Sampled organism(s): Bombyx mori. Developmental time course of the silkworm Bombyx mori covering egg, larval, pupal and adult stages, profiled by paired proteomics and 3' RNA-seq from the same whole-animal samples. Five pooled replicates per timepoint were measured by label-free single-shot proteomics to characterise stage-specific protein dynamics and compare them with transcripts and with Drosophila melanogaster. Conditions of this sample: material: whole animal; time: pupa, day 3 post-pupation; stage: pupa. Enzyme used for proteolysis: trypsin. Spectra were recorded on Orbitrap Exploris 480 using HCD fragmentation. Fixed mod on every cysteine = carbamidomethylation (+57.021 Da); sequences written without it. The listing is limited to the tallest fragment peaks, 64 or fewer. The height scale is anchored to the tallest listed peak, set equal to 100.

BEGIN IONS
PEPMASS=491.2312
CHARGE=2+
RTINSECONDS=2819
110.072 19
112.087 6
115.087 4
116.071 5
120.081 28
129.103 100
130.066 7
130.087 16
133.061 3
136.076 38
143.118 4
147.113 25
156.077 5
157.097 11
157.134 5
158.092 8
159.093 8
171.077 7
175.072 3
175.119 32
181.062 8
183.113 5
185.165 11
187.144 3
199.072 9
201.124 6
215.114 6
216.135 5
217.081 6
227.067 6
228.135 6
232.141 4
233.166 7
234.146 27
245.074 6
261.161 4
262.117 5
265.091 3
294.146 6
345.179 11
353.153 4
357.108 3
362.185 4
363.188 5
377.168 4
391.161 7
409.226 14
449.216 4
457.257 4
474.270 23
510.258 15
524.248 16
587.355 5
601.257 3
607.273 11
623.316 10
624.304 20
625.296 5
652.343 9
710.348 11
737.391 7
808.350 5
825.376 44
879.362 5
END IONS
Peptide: EDLNFESK
Conf.: confident
Molecular formula: C42H64N10O17; Precursor error: +2.8 ppm; Intensity explained: 42%; Backbone bonds with an ion: 6 of 7; Precursor neutral mass: 980.448 Da; Order not fixed by the main ion series: E1-D2
Peak labels: 147.113 y1, 234.146 y2, 363.188 y3, 510.258 y4, 624.304 y5, 737.391 y6, 245.074 b2, 129.103 y1-H2O, 130.087 y1-NH3, 216.135 y2-H2O, 345.179 y3-H2O, 607.273 y5-NH3, 227.067 b2-H2O, 601.257 b5-H2O, 217.081 a2, 391.161 internal NFE, 120.081 Imm-F